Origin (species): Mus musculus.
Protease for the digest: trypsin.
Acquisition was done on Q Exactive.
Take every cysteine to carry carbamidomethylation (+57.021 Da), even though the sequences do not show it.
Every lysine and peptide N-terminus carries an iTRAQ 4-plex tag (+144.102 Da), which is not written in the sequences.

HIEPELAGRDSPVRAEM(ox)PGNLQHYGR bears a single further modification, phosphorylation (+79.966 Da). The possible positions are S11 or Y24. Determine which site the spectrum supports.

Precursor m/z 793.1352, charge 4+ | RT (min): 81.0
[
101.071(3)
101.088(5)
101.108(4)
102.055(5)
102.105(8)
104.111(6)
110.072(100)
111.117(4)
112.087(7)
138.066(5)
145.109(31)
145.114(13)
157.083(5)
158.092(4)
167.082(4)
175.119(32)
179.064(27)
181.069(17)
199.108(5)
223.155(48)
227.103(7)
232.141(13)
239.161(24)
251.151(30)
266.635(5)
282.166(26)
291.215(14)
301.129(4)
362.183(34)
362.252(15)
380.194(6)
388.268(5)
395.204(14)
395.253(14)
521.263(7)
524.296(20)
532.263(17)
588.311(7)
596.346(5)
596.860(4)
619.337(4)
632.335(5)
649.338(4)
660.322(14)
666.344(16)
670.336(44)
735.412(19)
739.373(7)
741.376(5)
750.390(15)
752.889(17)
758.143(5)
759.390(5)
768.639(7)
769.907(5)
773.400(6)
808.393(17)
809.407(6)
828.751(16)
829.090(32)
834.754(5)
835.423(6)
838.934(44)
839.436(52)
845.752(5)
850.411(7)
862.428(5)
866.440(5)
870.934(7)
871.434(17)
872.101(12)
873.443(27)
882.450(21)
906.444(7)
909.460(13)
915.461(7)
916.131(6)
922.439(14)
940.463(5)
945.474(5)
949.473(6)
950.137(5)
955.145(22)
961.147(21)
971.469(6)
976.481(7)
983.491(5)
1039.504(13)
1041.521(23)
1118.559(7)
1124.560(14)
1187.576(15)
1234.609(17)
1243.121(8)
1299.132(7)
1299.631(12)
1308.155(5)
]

A modification at S11 accounts for y3 at 395.204, y4 at 532.263 and y9 at 1041.521, whereas one at Y24 does not. The site turns out to be S11: HIEPELAGRDS(ph)PVRAEM(ox)PGNLQHYGR.

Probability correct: 0.99
Matched peaks: 101.07 imm. Q; 102.06 imm. E; 110.07 imm. H; 112.09 imm. R-NH3; 145.11 intact tag; 158.09 y1-NH3; 175.12 y1; 232.14 y2; 266.64 y4++; 282.17 b1; 395.20 y3; 395.25 b2; 521.26 y9++; 524.30 b3; 532.26 y4; 660.32 y5; 666.34 b11-H3PO4++; 750.39 b5; 768.64 precursor-H3PO4++++; 773.40 y6; 838.93 y15-CH4SO++; 839.44 y15-CH4SO++ iso1; 862.43 y15-NH3++; 870.93 y15++; 1041.52 y9; 1124.56 y10-CH4SO